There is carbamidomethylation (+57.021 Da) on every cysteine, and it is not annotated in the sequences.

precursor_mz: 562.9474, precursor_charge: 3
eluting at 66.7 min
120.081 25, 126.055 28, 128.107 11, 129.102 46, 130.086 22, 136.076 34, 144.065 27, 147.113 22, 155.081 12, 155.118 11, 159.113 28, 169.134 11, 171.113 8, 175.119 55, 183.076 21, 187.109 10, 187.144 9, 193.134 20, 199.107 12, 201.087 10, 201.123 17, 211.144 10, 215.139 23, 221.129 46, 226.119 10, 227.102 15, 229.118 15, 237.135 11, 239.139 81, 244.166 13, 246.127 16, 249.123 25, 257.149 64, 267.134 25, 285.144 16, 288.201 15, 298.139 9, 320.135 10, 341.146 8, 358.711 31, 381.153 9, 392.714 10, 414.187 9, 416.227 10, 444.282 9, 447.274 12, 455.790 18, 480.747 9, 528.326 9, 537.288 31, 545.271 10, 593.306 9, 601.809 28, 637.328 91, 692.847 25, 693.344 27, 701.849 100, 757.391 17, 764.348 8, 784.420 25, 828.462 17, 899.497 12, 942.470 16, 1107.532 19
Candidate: (ac)-ELEAELEDERKQR
How sure: 80%
Other candidates: none of these (20%)
Explained peaks: a1 144.065; y1 175.119; int(EA-18) 183.076; int(EA) 201.087; a2 257.149; b2-18 267.134; b2 285.144; y5^2 358.711; b3 414.187; y6^2 416.227; y7^2 480.747; y8^2 537.288; y9^2 601.809; y10^2 637.328; y11^2 701.849; y7-18 942.470

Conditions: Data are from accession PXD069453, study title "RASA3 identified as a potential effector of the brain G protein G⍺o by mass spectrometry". Origin (species): Mus musculus. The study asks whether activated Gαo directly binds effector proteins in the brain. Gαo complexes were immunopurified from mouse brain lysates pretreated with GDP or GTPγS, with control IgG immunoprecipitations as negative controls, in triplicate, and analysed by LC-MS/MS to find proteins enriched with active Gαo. Sample conditions: material: whole brain lysate immunoprecipitate; treatment: control IgG IP; extract: gel plug in-gel tryptic digest. Peptides were generated by digestion with trypsin. The measurements used Q Exactive Plus as the mass spectrometer and HCD for fragmentation.